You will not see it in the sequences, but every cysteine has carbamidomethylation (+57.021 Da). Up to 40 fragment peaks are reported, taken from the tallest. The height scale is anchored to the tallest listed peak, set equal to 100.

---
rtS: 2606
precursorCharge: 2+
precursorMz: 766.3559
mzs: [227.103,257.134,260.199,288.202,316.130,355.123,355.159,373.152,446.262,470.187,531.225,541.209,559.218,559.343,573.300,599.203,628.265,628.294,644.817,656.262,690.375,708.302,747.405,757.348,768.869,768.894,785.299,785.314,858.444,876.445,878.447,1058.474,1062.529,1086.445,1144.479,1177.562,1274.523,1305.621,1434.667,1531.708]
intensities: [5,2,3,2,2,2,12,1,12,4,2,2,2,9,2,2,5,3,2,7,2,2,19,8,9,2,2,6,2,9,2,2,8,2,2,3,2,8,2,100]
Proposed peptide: PEQDWEGMIGELK
P(correct): 0.99
Modifications: none
Calculated mass: 1530.7024 Da
Error: -3.4 ppm
Intensity explained: 83%
Bonds covered: 10 of 12
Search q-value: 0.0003
Taxon: Caulobacter vibrioides
Precursor neutral mass: 1530.697 Da
Peak identities: precursor+ = 1531.708; y7+ = 747.405; b3+ = 355.159; y4+ = 446.262; y5+ = 559.343; y8+ = 876.445; y11+ = 1305.621; y9+ = 1062.529; precursor-H2O++ = 757.348; b5+ = 656.262; b6+ = 785.314; b2+ = 227.103; b4+ = 470.187; y10+ = 1177.562; y2+ = 260.199; internal WE = 316.130; internal EQDW = 559.218; b9+ = 1086.445; y12+ = 1434.667; y6+ = 690.375; y8-H2O+ = 858.444; internal WEG = 373.152

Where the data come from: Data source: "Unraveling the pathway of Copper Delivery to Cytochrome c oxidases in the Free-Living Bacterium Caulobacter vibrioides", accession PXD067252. The sample derives from Caulobacter vibrioides NA1000. Conditions of this sample: strain: NA1000; material: whole cells. The protease used was trypsin. MS instrument: timsTOF Pro.